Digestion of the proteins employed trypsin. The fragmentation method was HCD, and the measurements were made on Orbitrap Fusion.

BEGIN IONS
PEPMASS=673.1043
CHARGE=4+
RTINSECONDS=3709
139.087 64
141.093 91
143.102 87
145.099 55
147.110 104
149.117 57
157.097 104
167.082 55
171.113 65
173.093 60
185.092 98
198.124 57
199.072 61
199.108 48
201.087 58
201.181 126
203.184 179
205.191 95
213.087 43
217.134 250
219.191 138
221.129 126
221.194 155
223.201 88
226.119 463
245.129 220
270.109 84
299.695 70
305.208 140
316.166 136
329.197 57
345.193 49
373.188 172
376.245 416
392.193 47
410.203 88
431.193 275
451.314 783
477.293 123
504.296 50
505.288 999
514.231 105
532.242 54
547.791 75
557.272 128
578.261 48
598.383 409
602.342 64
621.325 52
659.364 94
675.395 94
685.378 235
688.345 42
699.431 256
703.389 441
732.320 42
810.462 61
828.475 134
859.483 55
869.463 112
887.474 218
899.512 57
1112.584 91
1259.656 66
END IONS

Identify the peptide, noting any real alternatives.
(+304.21)-AEPTPSPQFPFADTAETFK(+304.21) [0.99]

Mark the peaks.
451.31 is y(1)+; 598.38 is y(2)+; 299.70 is y(2)++; 699.43 is y(3)+; 828.48 is y(4)+; 899.51 is y(5)+; 376.25 is b(1)+; 505.29 is b(2)+; 602.34 is b(3)+; 703.39 is b(4)+; 887.47 is b(6)+; 1112.58 is b(8)+; 1259.66 is b(9)+; 810.46 is y(4)-H2O+; 685.38 is b(4)-H2O+; 869.46 is b(6)-H2O+; 477.29 is a(2)+; 675.40 is a(4)+; 859.48 is a(6)+; 157.10 is int PS-CO; 167.08 is int PS-H2O; 171.11 is int PT-CO; 173.09 is int TA; 185.09 is int PS; 198.12 is int PQ-CO; 199.11 is int PT; 201.09 is int AE; 217.13 is int FP-CO; 226.12 is int PQ; 245.13 is int FP; 316.17 is int PFA; 373.19 is int PQF; 392.19 is int FPF; 410.20 is int PSPQ; 431.19 is int PFAD; 557.27 is int PSPQF; 688.35 is int PQFPFA

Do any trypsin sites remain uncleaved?
No site was missed.